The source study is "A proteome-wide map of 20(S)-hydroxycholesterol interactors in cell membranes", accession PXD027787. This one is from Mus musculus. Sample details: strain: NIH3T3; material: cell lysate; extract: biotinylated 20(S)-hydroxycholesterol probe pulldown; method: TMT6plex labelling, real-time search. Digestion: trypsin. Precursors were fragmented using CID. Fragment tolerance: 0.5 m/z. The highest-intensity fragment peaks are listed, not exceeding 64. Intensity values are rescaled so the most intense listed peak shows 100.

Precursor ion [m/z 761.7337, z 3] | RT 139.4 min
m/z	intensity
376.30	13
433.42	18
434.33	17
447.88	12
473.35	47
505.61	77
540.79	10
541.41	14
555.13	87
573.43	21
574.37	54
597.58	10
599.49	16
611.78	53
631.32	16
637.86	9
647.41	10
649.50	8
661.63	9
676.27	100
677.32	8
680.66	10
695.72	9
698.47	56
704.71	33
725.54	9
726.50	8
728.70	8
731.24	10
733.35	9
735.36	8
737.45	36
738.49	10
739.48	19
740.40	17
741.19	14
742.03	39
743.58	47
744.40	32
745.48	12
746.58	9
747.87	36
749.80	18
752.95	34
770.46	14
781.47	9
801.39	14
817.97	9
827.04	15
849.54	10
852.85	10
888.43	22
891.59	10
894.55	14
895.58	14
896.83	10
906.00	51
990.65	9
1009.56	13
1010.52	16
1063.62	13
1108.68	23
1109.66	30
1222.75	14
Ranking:
1) (+42.01)-MEAQELGSPTPTYHLLPK(+229.16), probability 0.99
Mass error: -1.2 ppm
Share of listed intensity explained: 23%
Bonds covered: 9 of 17
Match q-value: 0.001
Protein match: Y+L amino acid transporter 2 (Slc7a6, Q8BGK6)
Residues: 1-18
Species: Mus musculus
Neutral mass: 2282.179 Da
Stretches of unproven order: M1-Q4, P9-T10, P11-L15
Peak assignments:
y10++: 698.47
b16++: 906.00
y2: 473.35
y11++: 742.03
b8: 888.43
y8++: 599.49
b5: 631.32
y13++: 827.04
y12++: 770.46
b7: 801.39
y1: 376.30
b15++: 849.54
y14++: 891.59